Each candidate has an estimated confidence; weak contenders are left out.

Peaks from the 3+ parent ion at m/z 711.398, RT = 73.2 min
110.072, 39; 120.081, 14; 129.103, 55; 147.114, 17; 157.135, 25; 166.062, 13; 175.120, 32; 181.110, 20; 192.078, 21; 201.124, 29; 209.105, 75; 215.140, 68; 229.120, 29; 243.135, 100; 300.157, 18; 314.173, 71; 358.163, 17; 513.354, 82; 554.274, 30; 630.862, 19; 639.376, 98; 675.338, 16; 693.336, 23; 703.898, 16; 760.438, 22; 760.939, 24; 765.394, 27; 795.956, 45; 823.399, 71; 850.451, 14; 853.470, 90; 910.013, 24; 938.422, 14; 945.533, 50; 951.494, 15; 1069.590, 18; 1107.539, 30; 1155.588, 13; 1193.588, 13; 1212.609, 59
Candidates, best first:
1) LEAIDAIEPPTRPTDKPLR [confident, 99%]
Molecular formula: C94H158N26O30
Monoisotopic mass: 2131.1637 Da
Cleavages seen: 9 of 18
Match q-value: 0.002
Protein match: Elongation factor 1-alpha 1 (TEF1, P0CY35)
Observed mass: 2131.172 Da
Residues whose order the peaks leave open: L1-E2, P9-D15, K16-L18
Interpreted peaks:
110.072, 39 none; 120.081, 14 none; 129.103, 55 none; 147.114, 17 none; 157.135, 25 none; 166.062, 13 none; 175.120, 32 y1; 181.110, 20 none; 192.078, 21 none; 201.124, 29 int ID-CO; 209.105, 75 none; 215.140, 68 a2; 229.120, 29 int ID; 243.135, 100 b2; 300.157, 18 int AID; 314.173, 71 b3; 358.163, 17 none; 513.354, 82 y4; 554.274, 30 none; 630.862, 19 y11-NH3++; 639.376, 98 y11++; 675.338, 16 none; 693.336, 23 none; 703.898, 16 y12++; 760.438, 22 y13++; 760.939, 24 y13++ isotope; 765.394, 27 none; 795.956, 45 y14++; 823.399, 71 none; 850.451, 14 none; 853.470, 90 y15++; 910.013, 24 y16++; 938.422, 14 none; 945.533, 50 y17++; 951.494, 15 none; 1069.590, 18 none; 1107.539, 30 none; 1155.588, 13 none; 1193.588, 13 none; 1212.609, 59 none

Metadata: This one is from Candida albicans. The sample was digested using trypsin. MS/MS on LTQ Orbitrap Elite, fragmentation by HCD.